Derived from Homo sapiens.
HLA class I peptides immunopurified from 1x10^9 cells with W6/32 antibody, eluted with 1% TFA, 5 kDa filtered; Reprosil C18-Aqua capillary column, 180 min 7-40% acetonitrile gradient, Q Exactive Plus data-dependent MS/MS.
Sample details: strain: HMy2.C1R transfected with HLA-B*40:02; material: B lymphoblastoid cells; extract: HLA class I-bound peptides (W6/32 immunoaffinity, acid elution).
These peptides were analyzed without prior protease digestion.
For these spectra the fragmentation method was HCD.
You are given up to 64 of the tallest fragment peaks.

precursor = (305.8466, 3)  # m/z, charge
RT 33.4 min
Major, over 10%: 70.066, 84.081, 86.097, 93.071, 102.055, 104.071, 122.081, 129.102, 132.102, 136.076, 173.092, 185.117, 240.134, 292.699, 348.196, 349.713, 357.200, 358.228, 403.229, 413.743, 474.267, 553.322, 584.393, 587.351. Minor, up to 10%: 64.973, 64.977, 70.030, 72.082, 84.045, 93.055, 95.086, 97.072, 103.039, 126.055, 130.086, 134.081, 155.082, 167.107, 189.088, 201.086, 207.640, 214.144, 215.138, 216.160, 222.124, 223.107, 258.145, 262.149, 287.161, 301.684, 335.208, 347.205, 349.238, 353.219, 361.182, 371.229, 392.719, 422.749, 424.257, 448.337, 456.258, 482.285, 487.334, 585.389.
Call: AEKLARDL
Conf.: 0.99
Modifications: none
Chemical formula: C39H70N12O13
Calculated monoisotopic mass: 914.5185 Da
Precursor mass error: -0.6 ppm
Explained intensity: 52%
Protein match: Cell division control protein 42 homolog (CDC42, P60953)
Protein positions: 142-149
Taxon: Homo sapiens
Observed mass: 914.518 Da
Residues whose order the peaks leave open: none
Interpreted peaks:
y1 132.10
y3 403.23
y4 474.27
y5 587.35
y6++ 358.23
y7++ 422.75
b2 201.09
b6++ 335.21
b7++ 392.72
y4-H2O 456.26
y6-NH3++ 349.71
y7-H2O++ 413.74
b4-H2O 424.26
a2 173.09
internal EK-H2O 240.13
internal EK 258.15
internal EKL-H2O 353.22
internal EKL 371.23
imm E-H2O 84.05
imm K-NH3 84.08
imm L/I 86.10
imm E 102.06